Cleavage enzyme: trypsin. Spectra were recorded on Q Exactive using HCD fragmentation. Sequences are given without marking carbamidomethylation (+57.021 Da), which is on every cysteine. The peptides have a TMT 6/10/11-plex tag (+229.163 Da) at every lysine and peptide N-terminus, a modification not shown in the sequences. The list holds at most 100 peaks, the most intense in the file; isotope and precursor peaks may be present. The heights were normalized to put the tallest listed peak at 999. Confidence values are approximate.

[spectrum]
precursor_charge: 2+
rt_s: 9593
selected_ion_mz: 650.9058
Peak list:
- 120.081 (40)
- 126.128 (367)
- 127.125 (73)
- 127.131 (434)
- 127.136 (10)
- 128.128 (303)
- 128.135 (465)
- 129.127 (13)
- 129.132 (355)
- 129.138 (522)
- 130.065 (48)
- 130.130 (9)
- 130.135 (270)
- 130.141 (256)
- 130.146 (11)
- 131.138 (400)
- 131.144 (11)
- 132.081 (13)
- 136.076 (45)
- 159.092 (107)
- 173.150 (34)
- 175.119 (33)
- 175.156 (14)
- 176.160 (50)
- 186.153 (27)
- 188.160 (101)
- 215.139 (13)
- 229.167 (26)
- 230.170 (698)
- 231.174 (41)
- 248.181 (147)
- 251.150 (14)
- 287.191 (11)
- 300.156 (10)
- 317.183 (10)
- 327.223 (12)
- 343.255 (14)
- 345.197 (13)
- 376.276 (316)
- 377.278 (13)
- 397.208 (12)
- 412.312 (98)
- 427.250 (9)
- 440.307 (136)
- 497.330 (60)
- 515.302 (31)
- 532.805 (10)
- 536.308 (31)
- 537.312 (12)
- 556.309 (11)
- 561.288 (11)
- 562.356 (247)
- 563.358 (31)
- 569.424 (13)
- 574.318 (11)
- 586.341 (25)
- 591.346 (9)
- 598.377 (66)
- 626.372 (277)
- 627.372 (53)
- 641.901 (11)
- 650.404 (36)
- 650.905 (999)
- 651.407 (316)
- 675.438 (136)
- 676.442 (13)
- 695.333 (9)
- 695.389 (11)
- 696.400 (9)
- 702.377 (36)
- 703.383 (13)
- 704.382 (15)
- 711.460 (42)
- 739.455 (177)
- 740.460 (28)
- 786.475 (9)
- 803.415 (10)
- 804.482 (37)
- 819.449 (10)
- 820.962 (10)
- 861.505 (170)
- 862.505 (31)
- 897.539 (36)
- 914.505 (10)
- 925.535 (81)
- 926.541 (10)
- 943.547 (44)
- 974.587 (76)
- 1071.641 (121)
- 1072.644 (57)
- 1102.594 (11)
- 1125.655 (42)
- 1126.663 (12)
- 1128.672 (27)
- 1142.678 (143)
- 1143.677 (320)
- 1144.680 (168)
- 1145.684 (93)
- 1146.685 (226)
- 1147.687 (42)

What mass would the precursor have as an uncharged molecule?
1299.797 Da, from (m/z − 1.00728) × 2.

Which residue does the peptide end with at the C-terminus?
Lysine, written K.

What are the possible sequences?
PLGELWK
P(correct): 99%

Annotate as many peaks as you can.
m/z 126.128: reporter ion
m/z 127.125: reporter ion
m/z 127.131: reporter ion
m/z 127.136: reporter ion
m/z 128.128: reporter ion
m/z 128.135: reporter ion
m/z 129.127: reporter ion
m/z 129.132: reporter ion
m/z 129.138: reporter ion
m/z 130.130: reporter ion
m/z 130.135: reporter ion
m/z 130.141: reporter ion
m/z 130.146: reporter ion
m/z 131.138: reporter ion
m/z 131.144: reporter ion
m/z 159.092: imm. W
m/z 230.170: whole tag
m/z 231.174: whole tag 13C
m/z 300.156: LGE internal
m/z 327.223: b1+
m/z 376.276: y1+
m/z 377.278: y1+ 13C
m/z 412.312: a2+
m/z 440.307: b2+
m/z 497.330: b3+
m/z 562.356: y2+
m/z 563.358: y2+ 13C
m/z 598.377: a4+
m/z 626.372: b4+
m/z 627.372: b4+ 13C
m/z 641.901: p-H2O++
m/z 650.905: p++
m/z 651.407: p++ 13C
m/z 675.438: y3+
m/z 676.442: y3+ 13C
m/z 711.460: a5+
m/z 739.455: b5+
m/z 740.460: b5+ 13C
m/z 786.475: y4-H2O+
m/z 804.482: y4+
m/z 861.505: y5+
m/z 862.505: y5+ 13C
m/z 897.539: a6+
m/z 925.535: b6+
m/z 926.541: b6+ 13C
m/z 974.587: y6+

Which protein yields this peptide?
Thymidylate kinase (DTYMK, P23919), residues 206 to 212.

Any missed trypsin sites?
No missed sites.

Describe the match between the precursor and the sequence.
The error is +1.1 ppm, given a calculated m/z of 650.9051.

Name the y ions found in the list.
y1, y2, y3, y4, y5 and y6.